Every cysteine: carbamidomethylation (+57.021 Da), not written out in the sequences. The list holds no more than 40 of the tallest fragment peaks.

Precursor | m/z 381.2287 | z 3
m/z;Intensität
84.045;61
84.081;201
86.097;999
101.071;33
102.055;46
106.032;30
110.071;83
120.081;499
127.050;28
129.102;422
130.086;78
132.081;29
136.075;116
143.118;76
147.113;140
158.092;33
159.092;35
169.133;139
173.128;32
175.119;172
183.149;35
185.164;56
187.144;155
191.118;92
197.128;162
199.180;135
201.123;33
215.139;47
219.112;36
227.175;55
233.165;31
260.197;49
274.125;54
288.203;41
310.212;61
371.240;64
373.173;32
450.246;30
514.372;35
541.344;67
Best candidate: TLRTEGPVIR (confidence 99%)
Mods: none
Matched intensity: 42%
Cleavages seen: 5 of 9
Protein match: XK-related protein 7 (XKR7, Q5GH72)
Protein positions: 515-524
Protein's organism: Homo sapiens
Residues the ladder does not order: T1-L2, T4-E5, G6-V8
What each peak is:
ion	m/z
imm E-H2O	84.045
imm L/I	86.097
imm E	102.055
y(1)-NH3	158.092
y(1)	175.119
a(2)	187.144
b(2)-H2O	197.128
b(2)	215.139
y(2)	288.203
int(PVI)	310.212
b(3)	371.240
y(5)	541.344

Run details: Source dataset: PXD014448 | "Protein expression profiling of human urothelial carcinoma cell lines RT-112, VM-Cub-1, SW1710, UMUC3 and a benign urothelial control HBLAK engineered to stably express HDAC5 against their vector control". Material from Homo sapiens was analysed. Experimental condition: strain: VM-CUB-1; material: cultured cells; genotype: empty vector control; health: urothelial carcinoma; medium: DMEM GlutaMAX with 10% fetal calf serum. The protease used was trypsin. Which instrument and fragmentation? Q Exactive and HCD.